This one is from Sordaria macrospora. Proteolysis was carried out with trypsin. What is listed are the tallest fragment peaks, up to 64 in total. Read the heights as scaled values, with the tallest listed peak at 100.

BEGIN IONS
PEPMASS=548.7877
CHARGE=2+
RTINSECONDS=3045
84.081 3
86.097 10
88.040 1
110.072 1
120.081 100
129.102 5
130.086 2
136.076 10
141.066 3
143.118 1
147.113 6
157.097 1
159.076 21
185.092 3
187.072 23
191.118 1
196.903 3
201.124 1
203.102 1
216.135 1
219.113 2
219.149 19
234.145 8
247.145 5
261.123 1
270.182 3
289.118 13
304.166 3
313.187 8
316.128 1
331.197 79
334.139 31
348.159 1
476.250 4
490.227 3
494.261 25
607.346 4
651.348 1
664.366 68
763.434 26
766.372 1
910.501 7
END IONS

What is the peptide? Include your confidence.
DAFVGIYPSK (prob. 99%)

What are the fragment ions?
120.081  F immonium
331.197  y_3
664.366  y_6
334.139  b_3
763.434  y_7
494.261  y_4
187.072  b_2
159.076  a_2
219.149  int. FV-CO
136.076  Y immonium
86.097  L/I immonium
234.145  y_2
313.187  y_3-H2O
910.501  y_8
147.113  y_1
129.102  y_1-H2O
247.145  int. FV
476.250  y_4-H2O
607.346  y_5
270.182  int. VGI
185.092  int. PS
84.081  K-NH3 immonium
304.166  int. FVG
490.227  b_5
219.113  int. AF
130.086  y_1-NH3
216.135  y_2-H2O
261.123  int. YP
191.118  int. AF-CO
316.128  b_3-H2O
157.097  int. VG
766.372  b_7
88.040  a_1

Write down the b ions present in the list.
b2, b3, b5 and b7.

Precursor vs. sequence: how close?
The m/z should be 548.7873 in theory, so the error is +0.7 ppm.

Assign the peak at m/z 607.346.
m/z 607.346 is assigned as y_5, that is, the last 5 residues (IYPSK), charge 1+.